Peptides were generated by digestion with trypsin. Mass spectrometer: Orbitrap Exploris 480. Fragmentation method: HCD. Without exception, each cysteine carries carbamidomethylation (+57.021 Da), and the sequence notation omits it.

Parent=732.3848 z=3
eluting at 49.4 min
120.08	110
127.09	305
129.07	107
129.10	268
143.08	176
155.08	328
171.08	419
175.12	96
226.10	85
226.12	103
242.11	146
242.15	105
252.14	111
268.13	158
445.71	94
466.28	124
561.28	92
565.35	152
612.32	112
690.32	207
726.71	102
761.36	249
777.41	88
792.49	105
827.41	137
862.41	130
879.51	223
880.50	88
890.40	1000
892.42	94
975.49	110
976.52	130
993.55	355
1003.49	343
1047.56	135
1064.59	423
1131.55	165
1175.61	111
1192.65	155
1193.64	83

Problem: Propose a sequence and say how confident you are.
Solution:
  RQFEEAELQANSNLVKYR | 99%

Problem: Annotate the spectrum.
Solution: 890.40 is b(7), 1064.59 is y(9), 993.55 is y(8), 1003.49 is b(8), 761.36 is b(6), 879.51 is y(7), 690.32 is b(5), 1131.55 is b(9), 1192.65 is y(10), 565.35 is y(4), 1047.56 is y(9)-NH3, 976.52 is y(8)-NH3, 862.41 is a(7), 466.28 is y(3), 120.08 is F immonium, 975.49 is a(8), 242.15 is int. LQ, 726.71 is prec-NH3+++, 175.12 is y(1), 445.71 is b(7)++, 561.28 is b(4)

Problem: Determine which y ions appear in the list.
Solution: y1, y3, y4, y7, y8, y9 and y10.

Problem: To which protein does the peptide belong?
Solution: LOW QUALITY PROTEIN: myosin-7B (MYH7B, A0ABM5G4M9, Pogona vitticeps), residues 1893 to 1910.

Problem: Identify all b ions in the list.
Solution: b4, b5, b6, b7, b8 and b9.